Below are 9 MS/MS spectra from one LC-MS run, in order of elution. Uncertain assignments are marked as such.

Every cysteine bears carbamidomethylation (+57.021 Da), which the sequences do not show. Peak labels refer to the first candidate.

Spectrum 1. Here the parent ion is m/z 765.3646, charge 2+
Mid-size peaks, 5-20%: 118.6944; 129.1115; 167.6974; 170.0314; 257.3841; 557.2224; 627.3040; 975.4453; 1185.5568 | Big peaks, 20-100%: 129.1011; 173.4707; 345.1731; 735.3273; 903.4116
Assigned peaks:
* 129.1011 = y1-H2O
* 345.1731 = b3
* 627.3040 = b6
* 735.3273 = y6
* 903.4116 = y8
* 1185.5568 = y11
Leading candidate: TKDPANPAPETCTK
ID confidence: 0.60

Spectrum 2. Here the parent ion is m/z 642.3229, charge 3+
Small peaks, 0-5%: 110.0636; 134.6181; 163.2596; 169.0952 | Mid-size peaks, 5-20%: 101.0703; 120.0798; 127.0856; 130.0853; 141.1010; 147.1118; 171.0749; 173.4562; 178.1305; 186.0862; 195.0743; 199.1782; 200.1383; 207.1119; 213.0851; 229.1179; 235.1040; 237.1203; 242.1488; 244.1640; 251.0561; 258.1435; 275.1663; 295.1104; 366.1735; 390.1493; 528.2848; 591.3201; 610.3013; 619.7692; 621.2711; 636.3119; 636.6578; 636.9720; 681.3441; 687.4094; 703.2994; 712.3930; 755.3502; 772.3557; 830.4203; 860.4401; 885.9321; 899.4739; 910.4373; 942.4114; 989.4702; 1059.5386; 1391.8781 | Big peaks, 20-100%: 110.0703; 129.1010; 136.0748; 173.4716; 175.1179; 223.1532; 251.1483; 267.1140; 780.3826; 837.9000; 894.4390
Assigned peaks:
* 101.0703 = Imm-Q
* 110.0703 = Imm-H
* 175.1179 = y1
* 213.0851 = int. PD
* 223.1532 = a2
* 229.1179 = int. LD
* 242.1488 = int. IQ
* 251.1483 = b2
* 366.1735 = b3
* 619.7692 = b11++
* 636.3119 = precursor-H2O+++
* 687.4094 = y6
* 755.3502 = b14++
* 780.3826 = y14++
* 837.9000 = y15++
* 885.9321 = y16-NH3++
* 894.4390 = y16++
Leading candidate: HLDSSSNERPDISAIQR
ID confidence: 0.85
Modified residues: none; Species: Labeo rohita

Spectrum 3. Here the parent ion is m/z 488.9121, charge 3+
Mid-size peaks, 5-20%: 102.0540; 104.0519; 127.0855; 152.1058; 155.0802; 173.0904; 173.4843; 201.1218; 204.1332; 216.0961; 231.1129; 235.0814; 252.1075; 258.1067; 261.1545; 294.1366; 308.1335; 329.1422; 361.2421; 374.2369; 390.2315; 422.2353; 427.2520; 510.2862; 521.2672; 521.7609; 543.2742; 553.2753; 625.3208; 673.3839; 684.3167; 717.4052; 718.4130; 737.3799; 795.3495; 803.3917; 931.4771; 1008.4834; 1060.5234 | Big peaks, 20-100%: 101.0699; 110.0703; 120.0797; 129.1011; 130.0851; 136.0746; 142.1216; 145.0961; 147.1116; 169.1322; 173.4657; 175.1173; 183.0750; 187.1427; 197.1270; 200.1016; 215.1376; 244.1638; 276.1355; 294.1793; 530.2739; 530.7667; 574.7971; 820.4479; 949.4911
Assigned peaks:
* 102.0540 = Imm-E
* 110.0703 = Imm-H
* 120.0797 = Imm-F
* 129.1011 = y1-H2O
* 130.0851 = y1-NH3
* 147.1116 = y1
* 204.1332 = y2
* 235.0814 = b2-NH3
* 252.1075 = b2
* 261.1545 = y3
* 308.1335 = b5++
* 374.2369 = y4
* 737.3799 = y7
Leading candidate: NHEPHLFTDLGGK
ID confidence: 0.95
Modified residues: none; Species: Labeo rohita

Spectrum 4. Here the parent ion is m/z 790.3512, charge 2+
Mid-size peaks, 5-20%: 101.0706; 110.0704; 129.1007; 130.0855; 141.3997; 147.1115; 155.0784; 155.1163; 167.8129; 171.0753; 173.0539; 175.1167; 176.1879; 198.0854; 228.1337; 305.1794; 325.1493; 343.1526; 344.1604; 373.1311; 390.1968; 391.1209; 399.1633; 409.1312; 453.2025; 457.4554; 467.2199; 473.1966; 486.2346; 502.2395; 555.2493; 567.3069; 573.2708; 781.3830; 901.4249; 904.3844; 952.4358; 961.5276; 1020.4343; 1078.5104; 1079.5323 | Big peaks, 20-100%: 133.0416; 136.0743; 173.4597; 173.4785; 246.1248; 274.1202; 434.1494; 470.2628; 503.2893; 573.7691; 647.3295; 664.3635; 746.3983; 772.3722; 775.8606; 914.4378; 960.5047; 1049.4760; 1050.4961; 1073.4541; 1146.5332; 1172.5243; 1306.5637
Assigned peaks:
* 101.0706 = Imm-Q
* 129.1007 = y1-H2O
* 130.0855 = y1-NH3
* 133.0416 = a1
* 136.0743 = Imm-Y
* 147.1115 = y1
* 246.1248 = a2
* 274.1202 = b2
* 434.1494 = b3
* 573.7691 = y10++
* 952.4358 = y8
* 1049.4760 = y9
* 1146.5332 = y10
* 1306.5637 = y11
Leading candidate: CICPPGYEVQNDK
ID confidence: 0.75

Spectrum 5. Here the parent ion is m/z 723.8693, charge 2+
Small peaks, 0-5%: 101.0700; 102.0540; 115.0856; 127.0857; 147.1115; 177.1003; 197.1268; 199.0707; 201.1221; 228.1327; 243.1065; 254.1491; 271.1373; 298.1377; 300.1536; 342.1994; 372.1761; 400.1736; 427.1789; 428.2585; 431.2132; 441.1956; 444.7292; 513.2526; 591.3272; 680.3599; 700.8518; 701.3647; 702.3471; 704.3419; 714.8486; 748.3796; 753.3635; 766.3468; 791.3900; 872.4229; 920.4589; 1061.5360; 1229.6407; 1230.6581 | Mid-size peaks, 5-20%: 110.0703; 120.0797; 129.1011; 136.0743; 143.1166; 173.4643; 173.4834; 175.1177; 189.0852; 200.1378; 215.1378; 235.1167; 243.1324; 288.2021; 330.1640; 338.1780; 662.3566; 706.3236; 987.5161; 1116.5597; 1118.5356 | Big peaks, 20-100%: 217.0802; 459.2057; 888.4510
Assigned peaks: nothing assigned
Leading candidate: no reliable match

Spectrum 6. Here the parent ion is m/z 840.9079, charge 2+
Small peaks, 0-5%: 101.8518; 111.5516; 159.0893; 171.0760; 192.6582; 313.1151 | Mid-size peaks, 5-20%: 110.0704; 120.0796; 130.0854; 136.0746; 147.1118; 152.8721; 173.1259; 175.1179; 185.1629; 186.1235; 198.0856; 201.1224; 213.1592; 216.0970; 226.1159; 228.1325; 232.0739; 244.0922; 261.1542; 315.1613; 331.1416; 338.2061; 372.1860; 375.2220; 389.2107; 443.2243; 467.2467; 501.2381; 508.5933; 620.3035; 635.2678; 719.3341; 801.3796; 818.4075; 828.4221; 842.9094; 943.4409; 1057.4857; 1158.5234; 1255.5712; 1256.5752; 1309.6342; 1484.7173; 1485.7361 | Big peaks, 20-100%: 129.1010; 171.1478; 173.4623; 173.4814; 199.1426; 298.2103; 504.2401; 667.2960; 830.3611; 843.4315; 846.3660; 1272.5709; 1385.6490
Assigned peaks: nothing assigned
Leading candidate: no peptide assigned

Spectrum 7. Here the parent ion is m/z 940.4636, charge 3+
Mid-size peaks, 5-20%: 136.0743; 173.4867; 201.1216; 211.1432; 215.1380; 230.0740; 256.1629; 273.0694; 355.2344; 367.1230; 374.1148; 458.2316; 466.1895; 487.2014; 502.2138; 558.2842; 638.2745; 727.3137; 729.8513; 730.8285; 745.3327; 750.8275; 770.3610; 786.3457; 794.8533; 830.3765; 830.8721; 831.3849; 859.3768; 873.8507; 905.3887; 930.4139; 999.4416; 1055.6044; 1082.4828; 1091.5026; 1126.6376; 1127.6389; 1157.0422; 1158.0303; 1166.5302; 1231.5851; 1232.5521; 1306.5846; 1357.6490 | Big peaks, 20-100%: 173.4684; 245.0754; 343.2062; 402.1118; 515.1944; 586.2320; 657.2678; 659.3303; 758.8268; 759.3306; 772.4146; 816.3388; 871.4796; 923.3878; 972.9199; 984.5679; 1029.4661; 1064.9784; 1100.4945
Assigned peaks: nothing assigned
Leading candidate: no reliable match

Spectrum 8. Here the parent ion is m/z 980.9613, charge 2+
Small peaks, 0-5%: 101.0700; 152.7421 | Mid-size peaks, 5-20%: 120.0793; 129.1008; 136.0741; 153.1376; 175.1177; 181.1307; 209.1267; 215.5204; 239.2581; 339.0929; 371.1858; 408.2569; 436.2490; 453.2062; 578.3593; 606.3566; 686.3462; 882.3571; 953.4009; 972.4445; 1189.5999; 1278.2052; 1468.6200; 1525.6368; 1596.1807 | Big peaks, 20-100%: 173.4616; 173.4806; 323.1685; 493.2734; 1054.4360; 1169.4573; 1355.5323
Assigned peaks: nothing assigned
Leading candidate: no reliable match

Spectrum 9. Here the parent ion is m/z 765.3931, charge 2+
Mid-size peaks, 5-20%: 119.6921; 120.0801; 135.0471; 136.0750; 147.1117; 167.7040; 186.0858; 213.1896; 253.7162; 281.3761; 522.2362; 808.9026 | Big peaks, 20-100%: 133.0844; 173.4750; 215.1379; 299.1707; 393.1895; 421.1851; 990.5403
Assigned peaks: nothing assigned
Leading candidate: no confident match

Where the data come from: Species of origin: Labeo rohita. Conditions of this sample: material: intestine tissue; treatment: vehicle (PBS injection); time: 48 hours post infection. Proteins were subjected to digestion with trypsin. Run on Orbitrap Fusion, fragmented with HCD.